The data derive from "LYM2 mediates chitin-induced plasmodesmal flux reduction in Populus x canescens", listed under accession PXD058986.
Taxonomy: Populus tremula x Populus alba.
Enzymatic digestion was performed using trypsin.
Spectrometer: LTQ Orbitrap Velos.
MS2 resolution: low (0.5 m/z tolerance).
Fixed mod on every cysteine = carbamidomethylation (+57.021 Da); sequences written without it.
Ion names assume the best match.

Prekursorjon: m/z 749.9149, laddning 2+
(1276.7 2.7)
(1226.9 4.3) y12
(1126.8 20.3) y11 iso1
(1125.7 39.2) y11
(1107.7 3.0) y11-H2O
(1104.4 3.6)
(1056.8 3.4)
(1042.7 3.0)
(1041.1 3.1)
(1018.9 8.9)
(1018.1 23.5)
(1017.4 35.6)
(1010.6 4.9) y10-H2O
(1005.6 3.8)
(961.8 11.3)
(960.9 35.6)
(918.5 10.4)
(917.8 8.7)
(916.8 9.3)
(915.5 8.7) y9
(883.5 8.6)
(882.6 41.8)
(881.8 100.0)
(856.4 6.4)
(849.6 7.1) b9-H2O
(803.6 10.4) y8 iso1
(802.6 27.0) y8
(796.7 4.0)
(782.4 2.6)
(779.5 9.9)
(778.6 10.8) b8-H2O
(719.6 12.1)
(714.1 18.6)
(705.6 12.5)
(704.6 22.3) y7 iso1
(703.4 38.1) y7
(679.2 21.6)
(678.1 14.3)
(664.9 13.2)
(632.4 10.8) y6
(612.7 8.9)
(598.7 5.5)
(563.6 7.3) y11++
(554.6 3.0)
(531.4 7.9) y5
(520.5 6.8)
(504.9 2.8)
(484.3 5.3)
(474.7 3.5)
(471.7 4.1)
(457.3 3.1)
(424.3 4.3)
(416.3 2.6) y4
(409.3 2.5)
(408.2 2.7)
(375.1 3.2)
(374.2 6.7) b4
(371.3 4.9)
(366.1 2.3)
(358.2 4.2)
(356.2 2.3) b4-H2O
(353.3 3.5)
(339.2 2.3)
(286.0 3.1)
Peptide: TGNTPILVATDVAAR (confidence 99%)
Mods: none
Calculated monoisotopic mass: 1497.8151 Da
Precursor error: +0.1 ppm
Order not fixed by the main ion series: T1-N3, P5-I6, V12-R15